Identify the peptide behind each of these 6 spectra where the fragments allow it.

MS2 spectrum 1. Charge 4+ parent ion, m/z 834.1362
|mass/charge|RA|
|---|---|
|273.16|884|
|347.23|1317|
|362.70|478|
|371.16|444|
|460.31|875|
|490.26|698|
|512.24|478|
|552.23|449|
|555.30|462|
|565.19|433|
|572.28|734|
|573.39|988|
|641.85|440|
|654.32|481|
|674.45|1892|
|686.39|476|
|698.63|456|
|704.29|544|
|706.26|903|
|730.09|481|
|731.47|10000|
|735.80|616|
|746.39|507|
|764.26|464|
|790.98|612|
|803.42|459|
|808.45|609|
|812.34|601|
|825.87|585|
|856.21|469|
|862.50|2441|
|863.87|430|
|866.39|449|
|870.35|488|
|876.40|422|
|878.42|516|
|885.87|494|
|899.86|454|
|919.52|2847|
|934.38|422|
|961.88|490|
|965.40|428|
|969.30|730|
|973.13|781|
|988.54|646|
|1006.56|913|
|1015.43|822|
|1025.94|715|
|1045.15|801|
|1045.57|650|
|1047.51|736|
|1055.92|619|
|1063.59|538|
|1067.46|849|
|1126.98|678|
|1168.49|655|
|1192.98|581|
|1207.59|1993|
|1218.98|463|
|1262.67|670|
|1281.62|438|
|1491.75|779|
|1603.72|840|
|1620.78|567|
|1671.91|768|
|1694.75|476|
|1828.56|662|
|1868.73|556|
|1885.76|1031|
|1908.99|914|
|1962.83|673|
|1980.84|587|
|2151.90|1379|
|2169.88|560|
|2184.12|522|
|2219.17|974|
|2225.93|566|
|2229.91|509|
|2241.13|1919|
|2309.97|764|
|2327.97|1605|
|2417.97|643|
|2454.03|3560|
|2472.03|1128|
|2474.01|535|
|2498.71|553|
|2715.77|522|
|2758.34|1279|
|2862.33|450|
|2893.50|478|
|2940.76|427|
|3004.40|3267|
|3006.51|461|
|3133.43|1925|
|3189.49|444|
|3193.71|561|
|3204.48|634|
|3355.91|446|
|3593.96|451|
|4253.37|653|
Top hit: no peptide assigned

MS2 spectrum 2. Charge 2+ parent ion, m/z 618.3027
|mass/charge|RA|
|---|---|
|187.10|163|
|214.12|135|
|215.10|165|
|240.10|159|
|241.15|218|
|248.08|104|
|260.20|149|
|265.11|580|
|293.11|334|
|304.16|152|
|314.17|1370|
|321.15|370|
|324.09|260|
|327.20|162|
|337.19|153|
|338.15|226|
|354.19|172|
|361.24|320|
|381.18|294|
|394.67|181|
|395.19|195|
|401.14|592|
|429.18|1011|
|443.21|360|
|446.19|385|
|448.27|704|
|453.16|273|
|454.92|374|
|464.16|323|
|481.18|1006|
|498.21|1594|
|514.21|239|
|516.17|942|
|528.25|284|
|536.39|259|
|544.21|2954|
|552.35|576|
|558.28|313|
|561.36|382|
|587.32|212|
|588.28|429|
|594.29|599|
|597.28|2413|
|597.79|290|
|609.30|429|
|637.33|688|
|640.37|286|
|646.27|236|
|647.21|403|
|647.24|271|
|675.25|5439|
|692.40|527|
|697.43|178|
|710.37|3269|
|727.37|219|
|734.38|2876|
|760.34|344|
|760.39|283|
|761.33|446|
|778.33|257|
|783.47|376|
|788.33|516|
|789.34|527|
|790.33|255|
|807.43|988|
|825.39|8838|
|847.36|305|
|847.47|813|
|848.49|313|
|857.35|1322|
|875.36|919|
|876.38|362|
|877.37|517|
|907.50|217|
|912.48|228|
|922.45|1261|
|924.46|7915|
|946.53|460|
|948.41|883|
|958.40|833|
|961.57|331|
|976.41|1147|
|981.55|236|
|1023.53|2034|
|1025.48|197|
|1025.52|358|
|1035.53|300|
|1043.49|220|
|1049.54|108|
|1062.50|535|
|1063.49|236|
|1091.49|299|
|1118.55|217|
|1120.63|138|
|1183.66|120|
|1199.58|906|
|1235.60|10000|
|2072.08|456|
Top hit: unidentified

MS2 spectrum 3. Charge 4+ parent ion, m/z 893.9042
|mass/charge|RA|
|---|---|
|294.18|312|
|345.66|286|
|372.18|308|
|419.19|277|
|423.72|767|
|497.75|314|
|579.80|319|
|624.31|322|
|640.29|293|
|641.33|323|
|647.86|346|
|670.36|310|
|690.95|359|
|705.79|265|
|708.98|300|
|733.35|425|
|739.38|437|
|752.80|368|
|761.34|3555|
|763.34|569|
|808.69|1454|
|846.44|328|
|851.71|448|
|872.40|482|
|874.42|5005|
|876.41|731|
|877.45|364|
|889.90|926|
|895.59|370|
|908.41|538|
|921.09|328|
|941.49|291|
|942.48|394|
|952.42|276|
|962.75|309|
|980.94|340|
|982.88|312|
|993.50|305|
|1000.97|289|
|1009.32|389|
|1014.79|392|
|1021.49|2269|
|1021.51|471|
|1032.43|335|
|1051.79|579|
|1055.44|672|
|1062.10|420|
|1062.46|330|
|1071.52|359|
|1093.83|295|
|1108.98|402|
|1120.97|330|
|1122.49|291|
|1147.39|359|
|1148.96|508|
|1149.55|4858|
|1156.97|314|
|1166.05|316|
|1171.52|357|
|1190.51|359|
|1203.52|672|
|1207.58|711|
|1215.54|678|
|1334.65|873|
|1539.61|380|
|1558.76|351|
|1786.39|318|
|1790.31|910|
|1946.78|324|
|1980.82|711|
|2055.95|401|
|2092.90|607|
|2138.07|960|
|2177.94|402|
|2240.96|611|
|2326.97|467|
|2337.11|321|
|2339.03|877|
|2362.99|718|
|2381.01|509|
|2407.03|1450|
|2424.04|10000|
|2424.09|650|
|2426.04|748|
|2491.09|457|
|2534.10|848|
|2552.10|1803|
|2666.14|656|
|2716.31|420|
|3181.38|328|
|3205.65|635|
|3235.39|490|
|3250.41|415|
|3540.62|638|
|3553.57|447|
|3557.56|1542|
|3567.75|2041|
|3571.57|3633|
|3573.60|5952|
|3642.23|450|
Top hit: FRC[+57.0215]PEALFQPSFLGMESC[+57.0215]GIHETTFNSIMK with a potassium ion in place of a proton (+37.956 Da) (unlocalised) [0.40] / other [0.60]
Peak assignments: 739.38 = y6; 941.49 = y8; 1207.58 = y10; 2092.90 = y18; 2326.97 = y20; 2424.04 = y21; 808.69 = y21+++; 2552.10 = y22; 345.66 = b5++; 761.34 = b6; 874.42 = b7; 1021.49 = b8; 1149.55 = b9; 1032.43 = b26+++; 2407.03 = y21-NH3; 1203.52 = y21-H2O++; 2534.10 = y22-H2O; 733.35 = a6; 993.50 = a8

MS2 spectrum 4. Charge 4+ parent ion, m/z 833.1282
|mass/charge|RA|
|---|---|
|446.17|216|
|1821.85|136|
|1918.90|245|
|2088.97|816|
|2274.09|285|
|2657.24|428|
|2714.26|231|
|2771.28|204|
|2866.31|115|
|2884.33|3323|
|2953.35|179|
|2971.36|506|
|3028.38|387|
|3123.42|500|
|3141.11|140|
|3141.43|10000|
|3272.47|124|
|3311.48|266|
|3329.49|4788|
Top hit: GMP[+15.9949]GSP[+15.9949]GGPGNDGKP[+15.9949]GPP[+15.9949]GSQGESGRP[+15.9949]GPP[+15.9949]GPSGPR [0.35] / other [0.65]
Peak assignments: 1821.85 = y19; 1918.90 = y20; 2088.97 = y22; 2274.09 = y24; 2657.24 = y28; 2714.26 = y29; 2771.28 = y30; 2884.33 = y31; 2971.36 = y32; 3028.38 = y33; 3141.43 = y34; 3272.47 = y35; 446.17 = b5; 2866.31 = y31-H2O; 2953.35 = y32-H2O; 3123.42 = y34-H2O; 3329.49 = p

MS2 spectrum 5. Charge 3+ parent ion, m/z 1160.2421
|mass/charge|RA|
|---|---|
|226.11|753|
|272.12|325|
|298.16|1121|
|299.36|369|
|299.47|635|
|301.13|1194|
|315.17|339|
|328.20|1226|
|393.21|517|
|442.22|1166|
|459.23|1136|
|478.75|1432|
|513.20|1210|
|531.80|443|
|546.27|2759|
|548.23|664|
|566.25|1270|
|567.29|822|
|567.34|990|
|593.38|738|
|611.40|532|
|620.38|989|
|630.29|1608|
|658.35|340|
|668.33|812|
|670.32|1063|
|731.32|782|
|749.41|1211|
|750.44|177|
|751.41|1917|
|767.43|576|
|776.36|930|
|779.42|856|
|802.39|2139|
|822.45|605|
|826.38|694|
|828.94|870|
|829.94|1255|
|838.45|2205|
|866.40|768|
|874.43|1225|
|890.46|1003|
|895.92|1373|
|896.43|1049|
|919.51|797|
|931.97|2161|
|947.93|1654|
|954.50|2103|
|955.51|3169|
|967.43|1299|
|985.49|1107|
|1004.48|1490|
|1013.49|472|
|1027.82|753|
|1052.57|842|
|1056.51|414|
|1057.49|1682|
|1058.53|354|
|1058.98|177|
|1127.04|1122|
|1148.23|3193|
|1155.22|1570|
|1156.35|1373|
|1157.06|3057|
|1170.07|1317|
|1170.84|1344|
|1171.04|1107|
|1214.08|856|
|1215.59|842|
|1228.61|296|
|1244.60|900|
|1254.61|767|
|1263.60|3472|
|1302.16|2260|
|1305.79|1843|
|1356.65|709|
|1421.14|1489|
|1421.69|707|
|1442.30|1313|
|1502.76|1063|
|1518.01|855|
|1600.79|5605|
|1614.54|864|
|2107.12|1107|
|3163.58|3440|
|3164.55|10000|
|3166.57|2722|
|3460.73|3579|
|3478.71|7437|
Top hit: AATAPLLEAVDNLSAFASNPEFSSVPAQISPEGR, carrying a sodium ion in place of a proton (+21.982 Da) at an undetermined site [0.25] / other [0.75]
Peak assignments: 658.35 = y6; 954.50 = y9; 1157.06 = y22++; 1214.08 = y23++; 1356.65 = y26++; 1421.14 = y27++; 3164.55 = y30; 315.17 = b4; 767.43 = b8; 1052.57 = b11; 620.38 = b7-H2O; 749.41 = b8-H2O; 919.51 = b10-H2O; 3478.71 = p

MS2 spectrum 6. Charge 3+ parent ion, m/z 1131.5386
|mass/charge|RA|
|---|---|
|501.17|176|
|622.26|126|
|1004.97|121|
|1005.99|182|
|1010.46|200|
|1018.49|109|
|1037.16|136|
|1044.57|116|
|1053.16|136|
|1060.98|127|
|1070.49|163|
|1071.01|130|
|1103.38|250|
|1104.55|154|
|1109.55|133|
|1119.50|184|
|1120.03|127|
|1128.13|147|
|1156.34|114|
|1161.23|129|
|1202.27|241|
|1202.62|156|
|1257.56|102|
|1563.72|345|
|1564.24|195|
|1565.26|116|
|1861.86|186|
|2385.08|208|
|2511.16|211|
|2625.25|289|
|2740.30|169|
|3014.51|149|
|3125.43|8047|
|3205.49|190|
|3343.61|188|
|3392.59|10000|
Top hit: [+26.0157]-AGLPC[+57.0215]QDLEFVQFHPTGIYGAGC[+57.0215]LITEGC[+57.0215]R [0.35] / other [0.65]
Peak assignments: 622.26 = y5; 1861.86 = y17; 1004.97 = y18++; 2625.25 = y23; 2740.30 = y24; 3125.43 = y27; 1010.46 = b9; 1119.50 = y10-NH3; 1109.55 = y20-H2O++; 1120.03 = b20-H2O++; 3392.59 = p

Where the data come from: Source species: Mus musculus. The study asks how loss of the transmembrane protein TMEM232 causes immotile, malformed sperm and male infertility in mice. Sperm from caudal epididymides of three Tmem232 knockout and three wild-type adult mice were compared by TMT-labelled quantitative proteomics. The sample was digested using trypsin. Data acquired on timsTOF Pro. Fragment m/z values are singly charged equivalents where a charge could be assigned, and as recorded otherwise.